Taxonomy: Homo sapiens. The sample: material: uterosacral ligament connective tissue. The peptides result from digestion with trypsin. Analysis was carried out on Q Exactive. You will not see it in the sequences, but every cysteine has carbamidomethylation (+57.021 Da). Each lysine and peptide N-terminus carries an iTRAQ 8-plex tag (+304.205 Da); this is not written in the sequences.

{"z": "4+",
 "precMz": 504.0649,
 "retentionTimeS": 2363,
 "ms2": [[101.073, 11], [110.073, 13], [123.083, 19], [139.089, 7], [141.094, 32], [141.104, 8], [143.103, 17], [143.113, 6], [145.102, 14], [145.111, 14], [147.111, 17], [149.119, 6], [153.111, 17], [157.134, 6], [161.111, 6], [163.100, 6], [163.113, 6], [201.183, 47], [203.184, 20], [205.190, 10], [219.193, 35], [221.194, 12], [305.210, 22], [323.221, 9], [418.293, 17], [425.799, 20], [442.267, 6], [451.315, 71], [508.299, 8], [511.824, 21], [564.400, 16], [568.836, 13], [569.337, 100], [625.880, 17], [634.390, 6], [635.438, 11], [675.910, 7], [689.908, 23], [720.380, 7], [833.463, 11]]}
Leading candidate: LKGDDLQAIK (99%)
Modified residues: only the fixed ones
Chemical formula: C69[13C]21H157N22[15N]3O25
Monoisotopic mass: 2012.2398 Da
Matched intensity: 45%
Bonds covered: 8 of 9
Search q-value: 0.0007
Order taken from the database: G3-D4
Peaks accounted for: y1 = 451.315; y2 = 564.400; y3 = 635.438; b1 = 418.293; b2(2+) = 425.799; b4(2+) = 511.824; b5(2+) = 569.337; b6(2+) = 625.880; b7(2+) = 689.908; KGDD internal = 720.380; tag ion = 305.210